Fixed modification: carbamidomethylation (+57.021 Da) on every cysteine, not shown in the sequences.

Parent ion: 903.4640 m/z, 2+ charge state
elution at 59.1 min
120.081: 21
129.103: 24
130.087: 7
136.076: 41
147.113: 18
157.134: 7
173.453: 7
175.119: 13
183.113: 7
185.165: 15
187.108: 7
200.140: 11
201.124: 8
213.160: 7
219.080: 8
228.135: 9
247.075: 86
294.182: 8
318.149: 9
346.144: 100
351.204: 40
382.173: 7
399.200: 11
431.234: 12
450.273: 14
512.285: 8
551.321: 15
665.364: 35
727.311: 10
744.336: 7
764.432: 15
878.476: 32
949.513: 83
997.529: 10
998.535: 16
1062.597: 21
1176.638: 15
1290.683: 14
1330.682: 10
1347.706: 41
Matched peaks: y1 147.113, y2 294.182, y3 351.204, y4 450.273, y5 551.321, y6 665.364, y7 764.432, y8 878.476, y9 949.513, y10 1062.597, y11 1176.638, y12 1290.683, y13 1347.706, b2 247.075, b3 346.144, b7 744.336, y1-H2O 129.103, y1-NH3 130.087, y13-NH3 1330.682, b7-NH3 727.311, a2 219.080, a3 318.149, internal-TV-H2O 183.113, internal-VI-CO 185.165, internal-NI-CO 200.140, internal-TV 201.124, internal-VI 213.160, internal-NI 228.135, internal-IGNN 399.200, imm F 120.081
Proposed sequence: MDVIGNNIANVNTVGFK (99%)
Modifications: none; Chemical formula: C78H128N22O25S; Monoisotopic mass: 1804.9142 Da; Matched intensity: 85%; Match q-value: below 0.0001; Precursor neutral mass: 1804.913 Da; Order not fixed by the main ion series: M1-D2

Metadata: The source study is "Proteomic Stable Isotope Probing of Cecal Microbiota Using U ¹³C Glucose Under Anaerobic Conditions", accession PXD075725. Proteomic stable isotope probing was used to identify active members of mouse cecal microbiota that assimilate carbon from glucose. Cecal microbiota were incubated anaerobically in deoxygenated M9 medium with 100% U-13C glucose, and proteins were analysed by metaproteomics to measure 13C incorporation. Proteins extracted from anaerobic cultures, FASP trypsin digestion (30 kDa filters), desalted; 1 µg peptides on XSelect CSH C18 nanoLC, 90 min gradient, Orbitrap Fusion DDA, HCD MS2 at 30,000 resolution, 5 m/z isolation window. Experimental condition: organism: mouse cecal microbiota; treatment: 100% U-13C glucose labelling; medium: deoxygenated M9 medium with 0.3 g/L sodium thioglycolate; setting: anaerobic incubation. Proteolytic enzyme: trypsin. Acquisition details: instrument Orbitrap Fusion Lumos, fragmentation HCD.